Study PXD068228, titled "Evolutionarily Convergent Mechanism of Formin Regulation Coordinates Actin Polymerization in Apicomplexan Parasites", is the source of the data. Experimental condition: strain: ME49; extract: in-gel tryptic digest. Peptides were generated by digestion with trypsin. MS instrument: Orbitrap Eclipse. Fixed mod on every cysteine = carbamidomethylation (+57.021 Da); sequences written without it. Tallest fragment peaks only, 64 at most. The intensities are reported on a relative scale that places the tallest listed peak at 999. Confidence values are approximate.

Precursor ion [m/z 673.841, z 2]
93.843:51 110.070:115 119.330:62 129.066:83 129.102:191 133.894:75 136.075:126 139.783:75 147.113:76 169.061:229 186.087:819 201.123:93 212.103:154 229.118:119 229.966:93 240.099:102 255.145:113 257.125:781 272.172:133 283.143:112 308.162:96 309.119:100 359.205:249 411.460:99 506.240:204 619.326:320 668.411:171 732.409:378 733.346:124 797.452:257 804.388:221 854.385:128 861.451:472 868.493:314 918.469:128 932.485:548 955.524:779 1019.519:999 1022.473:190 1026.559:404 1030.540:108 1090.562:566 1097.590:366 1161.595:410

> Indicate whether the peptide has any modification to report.
Yes. The peptide carries the following: oxidation on M10.

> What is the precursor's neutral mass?
Take the m/z, subtract 1.00728, multiply what remains by 2, and you get 1345.667 Da.

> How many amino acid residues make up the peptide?
Residue count: 13.

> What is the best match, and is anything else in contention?
GQAASAELLM[Oxidation]SPR, high, 99%

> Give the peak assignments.
169.061 -> b2-NH3, 186.087 -> b2, 240.099 -> b3-NH3, 255.145 -> y2-NH3, 257.125 -> b3, 272.172 -> y2, 359.205 -> y3, 506.240 -> y4, 619.326 -> y5, 668.411 -> y6-CH4SO, 732.409 -> y6, 797.452 -> y7-CH4SO, 861.451 -> y7, 868.493 -> y8-CH4SO, 932.485 -> y8, 955.524 -> y9-CH4SO, 1019.519 -> y9, 1026.559 -> y10-CH4SO, 1090.562 -> y10, 1097.590 -> y11-CH4SO, 1161.595 -> y11

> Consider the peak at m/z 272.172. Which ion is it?
m/z 272.172 is assigned as y2, that is, the last 2 residues (PR), charge 1+.

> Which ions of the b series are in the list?
b2 and b3.

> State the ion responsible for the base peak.
Ion y9 is the peak at m/z 1019.519: the last 9 residues (SAELLMSPR), charge 1+.

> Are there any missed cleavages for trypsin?
The peptide contains none.